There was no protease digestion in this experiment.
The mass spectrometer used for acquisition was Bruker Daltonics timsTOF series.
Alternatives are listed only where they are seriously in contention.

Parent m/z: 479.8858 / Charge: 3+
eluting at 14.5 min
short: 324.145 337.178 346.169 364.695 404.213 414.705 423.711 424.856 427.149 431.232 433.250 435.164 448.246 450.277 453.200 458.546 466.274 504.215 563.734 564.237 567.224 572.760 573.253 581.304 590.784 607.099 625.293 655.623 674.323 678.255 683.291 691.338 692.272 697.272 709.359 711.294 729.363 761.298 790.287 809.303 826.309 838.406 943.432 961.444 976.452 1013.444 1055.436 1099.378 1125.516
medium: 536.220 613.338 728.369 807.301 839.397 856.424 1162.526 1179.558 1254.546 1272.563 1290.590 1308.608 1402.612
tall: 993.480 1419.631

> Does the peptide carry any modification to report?
No, none to report.

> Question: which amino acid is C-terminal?
That is phenylalanine (F).

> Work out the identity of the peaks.
324.145 internal WH
427.149 b3-H2O
433.250 y3-NH3
450.277 y3
563.734 b8-H2O²⁺
567.224 internal WHQD
613.338 y4
692.272 b5-H2O
728.369 y5
729.363 y5 M+1
807.301 b6-H2O
838.406 y6-H2O
839.397 y6-NH3
856.424 y6
976.452 y7-NH3
993.480 y7
1162.526 y8-NH3
1179.558 y8
1254.546 b9-H2O
1272.563 b9
1290.590 y9-H2O
1308.608 y9

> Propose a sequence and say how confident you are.
EEWHQDYRKF (confidence 0.99)

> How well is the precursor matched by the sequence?
Against the calculated m/z of 479.8897, the error is -8.2 ppm.

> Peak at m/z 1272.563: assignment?
m/z 1272.563 is due to b9, that is, the first 9 residues (EEWHQDYRK), charge 1+.

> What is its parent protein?
Ubiquitin carboxyl-terminal hydrolase 25 (USP25, Q9UHP3), residues 865 to 874.